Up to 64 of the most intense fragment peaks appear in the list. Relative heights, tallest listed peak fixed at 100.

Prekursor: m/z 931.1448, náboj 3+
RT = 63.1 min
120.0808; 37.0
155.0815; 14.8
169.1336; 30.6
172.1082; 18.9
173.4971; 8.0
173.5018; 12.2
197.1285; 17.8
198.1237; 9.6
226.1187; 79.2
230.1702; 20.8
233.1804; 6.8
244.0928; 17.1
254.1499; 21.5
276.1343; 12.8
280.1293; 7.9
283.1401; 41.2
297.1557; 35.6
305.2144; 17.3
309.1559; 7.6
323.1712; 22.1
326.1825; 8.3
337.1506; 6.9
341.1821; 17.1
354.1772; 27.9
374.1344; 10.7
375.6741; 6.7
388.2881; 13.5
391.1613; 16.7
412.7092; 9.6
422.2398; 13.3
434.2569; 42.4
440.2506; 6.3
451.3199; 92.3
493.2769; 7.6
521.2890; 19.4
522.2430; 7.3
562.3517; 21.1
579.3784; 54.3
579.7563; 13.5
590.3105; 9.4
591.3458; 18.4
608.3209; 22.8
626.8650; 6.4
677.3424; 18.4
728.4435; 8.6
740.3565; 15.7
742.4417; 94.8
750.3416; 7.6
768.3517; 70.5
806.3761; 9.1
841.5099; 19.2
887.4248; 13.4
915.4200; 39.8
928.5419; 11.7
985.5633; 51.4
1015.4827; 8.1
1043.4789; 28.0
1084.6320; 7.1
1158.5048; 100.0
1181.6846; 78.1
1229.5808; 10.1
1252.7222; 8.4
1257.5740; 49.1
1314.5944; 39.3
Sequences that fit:
#1 [+304.2071]-ESSC[+57.0215]FQDVGPQAPVGSVYQK[+304.2071] 99%
Precursor error: -0.6 ppm
Share of listed intensity explained: 85%
Cleavages seen: 18 of 19
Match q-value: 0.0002
Protein's organism: Rattus norvegicus
Annotated peaks:
mz,ion
120.0808,immonium F
155.0815,int GP
169.1336,int PV-28
197.1285,int PV
198.1237,int PQ-28
226.1187,int PQ
244.0928,int QD
254.1499,int VGP
276.1343,int FQ
283.1401,int GPQ
297.1557,int PQA
305.2144,intact tag
341.1821,int PVGS
354.1772,int GPQA
391.1613,int FQD
434.2569,b1
440.2506,int PVGSV
451.3199,y1
493.2769,int PQAPV
521.2890,b2
562.3517,y2-17
579.3784,y2
590.3105,b3-18
591.3458,y8(2+)
608.3209,b3
626.8650,y9(2+)
740.3565,a4
742.4417,y3
750.3416,b4-18
768.3517,b4
841.5099,y4
887.4248,a5
915.4200,b5
928.5419,y5
985.5633,y6
1015.4827,a6
1043.4789,b6
1084.6320,y7
1158.5048,b7
1181.6846,y8
1229.5808,a8
1252.7222,y9
1257.5740,b8
1314.5944,b9

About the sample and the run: Taxonomy: Rattus norvegicus. The sample: material: whole brain. Protein digestion was performed with trypsin. Tandem mass spectra were obtained on Orbitrap Fusion by means of HCD fragmentation.